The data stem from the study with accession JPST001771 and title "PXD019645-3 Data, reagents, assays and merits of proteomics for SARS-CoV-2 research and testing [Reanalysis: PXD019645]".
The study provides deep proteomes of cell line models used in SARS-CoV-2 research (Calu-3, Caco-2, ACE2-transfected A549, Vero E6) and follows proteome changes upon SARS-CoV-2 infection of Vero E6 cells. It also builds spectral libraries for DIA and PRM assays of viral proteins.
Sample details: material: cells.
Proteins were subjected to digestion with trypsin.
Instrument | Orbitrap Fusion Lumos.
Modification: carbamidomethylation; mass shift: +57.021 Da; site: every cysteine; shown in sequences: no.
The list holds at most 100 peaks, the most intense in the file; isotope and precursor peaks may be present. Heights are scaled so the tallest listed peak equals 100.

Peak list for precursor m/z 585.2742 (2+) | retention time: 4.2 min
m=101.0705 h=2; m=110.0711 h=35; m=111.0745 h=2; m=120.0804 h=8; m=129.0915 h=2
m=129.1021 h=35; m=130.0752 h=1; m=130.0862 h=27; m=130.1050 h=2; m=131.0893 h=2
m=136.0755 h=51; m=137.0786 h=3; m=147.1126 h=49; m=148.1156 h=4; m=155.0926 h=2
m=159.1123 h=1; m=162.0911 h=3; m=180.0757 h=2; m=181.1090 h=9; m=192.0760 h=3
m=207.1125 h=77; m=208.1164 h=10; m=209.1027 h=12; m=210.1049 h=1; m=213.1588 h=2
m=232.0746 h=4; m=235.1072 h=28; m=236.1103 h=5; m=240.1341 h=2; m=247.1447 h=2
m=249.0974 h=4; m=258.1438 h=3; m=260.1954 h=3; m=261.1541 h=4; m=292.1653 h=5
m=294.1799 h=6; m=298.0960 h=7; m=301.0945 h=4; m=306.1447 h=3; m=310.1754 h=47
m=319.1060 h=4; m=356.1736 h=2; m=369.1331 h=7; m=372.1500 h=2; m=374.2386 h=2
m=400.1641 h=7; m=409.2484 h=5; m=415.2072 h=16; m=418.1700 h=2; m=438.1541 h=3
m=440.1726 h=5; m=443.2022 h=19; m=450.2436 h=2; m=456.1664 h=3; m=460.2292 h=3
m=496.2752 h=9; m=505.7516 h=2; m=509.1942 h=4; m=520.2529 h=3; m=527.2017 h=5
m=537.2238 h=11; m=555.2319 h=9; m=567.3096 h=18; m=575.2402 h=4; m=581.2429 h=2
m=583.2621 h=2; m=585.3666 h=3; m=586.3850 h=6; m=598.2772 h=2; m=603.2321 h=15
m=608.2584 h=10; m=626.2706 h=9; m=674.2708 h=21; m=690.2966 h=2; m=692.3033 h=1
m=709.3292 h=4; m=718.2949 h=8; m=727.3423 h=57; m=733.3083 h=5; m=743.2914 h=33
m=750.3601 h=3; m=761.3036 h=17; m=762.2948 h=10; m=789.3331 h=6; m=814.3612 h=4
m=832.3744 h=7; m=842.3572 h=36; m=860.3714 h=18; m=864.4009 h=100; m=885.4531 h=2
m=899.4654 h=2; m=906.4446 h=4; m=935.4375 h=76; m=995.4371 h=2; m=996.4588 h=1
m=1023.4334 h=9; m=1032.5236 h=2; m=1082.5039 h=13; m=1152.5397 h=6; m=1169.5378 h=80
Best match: SFAHCASVYK
How sure: secure
Not ruled out: none
Modifications: only the fixed ones
Theoretical neutral mass: 1168.5335 Da
Share of listed intensity explained: 85%
Bonds covered: 9 of 9
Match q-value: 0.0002
Order taken from the database: none
Peak labels: y1 = 147.1126, y2 = 310.1754, y4 = 496.2752, y5 = 567.3096, y6 = 727.3423, y7 = 864.4009, y8 = 935.4375, y9 = 1082.5039, b2 = 235.1072, b3 = 306.1447, b4 = 443.2022, b5 = 603.2321, b6 = 674.2708, b7 = 761.3036, b8 = 860.3714, b9 = 1023.4334, y1-H2O = 129.1021, y1-NH3 = 130.0862, y2-H2O = 292.1653, y6-H2O = 709.3292, b7-H2O = 743.2914, b7-H2O 2+ = 372.1500, b8-H2O = 842.3572, a2 = 207.1125, a4 = 415.2072, a5 = 575.2402, a7 = 733.3083, a8 = 832.3744, a9 = 995.4371, prec = 1169.5378, int(AH-CO) = 181.1090, int(AH) = 209.1027, int(CA) = 232.0746, int(ASV-H2O) = 240.1341, int(ASV) = 258.1438, int(HC) = 298.0960, int(CAS-H2O) = 301.0945, int(CAS) = 319.1060, int(FAH) = 356.1736, int(AHC) = 369.1331, int(AHCA) = 440.1726, int(HCAS) = 456.1664, Imm-H = 110.0711, Imm-F = 120.0804, Imm-Y = 136.0755, Imm-H iso1 = 111.0745, y1-H2O iso1 = 130.1050, y1-NH3 iso1 = 131.0893, Imm-Y iso1 = 137.0786, y1 iso1 = 148.1156, a2 iso1 = 208.1164, int(AH) iso1 = 210.1049, b2 iso1 = 236.1103